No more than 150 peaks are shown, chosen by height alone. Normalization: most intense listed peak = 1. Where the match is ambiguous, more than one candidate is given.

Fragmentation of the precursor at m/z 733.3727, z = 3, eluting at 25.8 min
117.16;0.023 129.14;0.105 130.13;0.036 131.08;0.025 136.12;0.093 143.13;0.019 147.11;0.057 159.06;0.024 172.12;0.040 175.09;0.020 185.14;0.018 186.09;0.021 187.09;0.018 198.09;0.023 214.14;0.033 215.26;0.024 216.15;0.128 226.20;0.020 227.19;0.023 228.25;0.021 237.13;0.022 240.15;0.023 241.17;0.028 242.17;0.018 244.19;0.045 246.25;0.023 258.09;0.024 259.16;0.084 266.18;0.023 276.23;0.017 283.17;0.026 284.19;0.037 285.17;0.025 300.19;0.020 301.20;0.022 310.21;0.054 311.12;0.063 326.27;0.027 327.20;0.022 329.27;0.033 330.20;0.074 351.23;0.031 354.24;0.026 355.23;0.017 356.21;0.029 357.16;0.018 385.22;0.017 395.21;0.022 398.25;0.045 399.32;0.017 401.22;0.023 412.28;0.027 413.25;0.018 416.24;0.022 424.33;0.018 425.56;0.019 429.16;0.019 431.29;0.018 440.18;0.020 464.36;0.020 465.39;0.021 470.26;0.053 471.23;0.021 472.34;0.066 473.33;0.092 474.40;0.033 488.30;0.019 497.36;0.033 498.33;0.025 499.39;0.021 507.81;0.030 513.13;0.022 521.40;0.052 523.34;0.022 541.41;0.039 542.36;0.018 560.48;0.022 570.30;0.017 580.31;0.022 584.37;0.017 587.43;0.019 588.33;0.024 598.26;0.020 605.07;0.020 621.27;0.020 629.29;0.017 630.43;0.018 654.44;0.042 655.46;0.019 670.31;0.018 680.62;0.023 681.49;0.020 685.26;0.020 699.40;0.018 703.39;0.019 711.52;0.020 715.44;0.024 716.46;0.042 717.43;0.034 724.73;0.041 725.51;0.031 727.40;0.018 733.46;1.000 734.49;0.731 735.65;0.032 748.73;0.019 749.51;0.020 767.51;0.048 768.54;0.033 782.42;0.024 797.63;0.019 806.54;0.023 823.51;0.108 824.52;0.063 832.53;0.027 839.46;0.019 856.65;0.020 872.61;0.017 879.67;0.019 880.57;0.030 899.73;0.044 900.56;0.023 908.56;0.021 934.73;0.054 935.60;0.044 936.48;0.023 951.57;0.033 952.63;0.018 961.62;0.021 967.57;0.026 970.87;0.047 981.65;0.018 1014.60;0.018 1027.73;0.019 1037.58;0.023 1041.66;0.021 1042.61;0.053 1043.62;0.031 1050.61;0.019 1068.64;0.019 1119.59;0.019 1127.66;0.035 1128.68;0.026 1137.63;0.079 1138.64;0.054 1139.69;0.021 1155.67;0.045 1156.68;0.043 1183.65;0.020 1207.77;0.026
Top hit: (cam)-SNAASVDGKQDSTILIEQHK
Est. probability: 0.75
Also possible: none in contention
Precursor neutral mass: 2197.096 Da
Labelled peaks: 117.16 (a1), 129.14 (y1-18), 147.11 (y1), 241.17 (b2-18), 259.16 (b2), 284.19 (y2), 330.20 (b3), 401.22 (b4), 412.28 (y3), 470.26 (b5-18), 488.30 (b5), 541.41 (y4), 542.36 (y4 M+1), 587.43 (b6), 654.44 (y5), 655.46 (y5 M+1), 716.46 (b14^2), 767.51 (y6), 806.54 (y14^2), 880.57 (y7), 899.73 (y16^2), 970.87 (y18^2), 981.65 (y8), 1027.73 (y19^2), 1068.64 (y9), 1183.65 (y10)

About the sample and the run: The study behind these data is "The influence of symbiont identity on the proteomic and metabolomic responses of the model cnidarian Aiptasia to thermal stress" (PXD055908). The sample derives from Exaiptasia diaphana. Recorded for this sample: material: host tissue fraction (symbionts removed). The digestion used trypsin. Fragmentation: HCD; instrument: Orbitrap Fusion Lumos. MS2 resolution: low (0.5 m/z tolerance).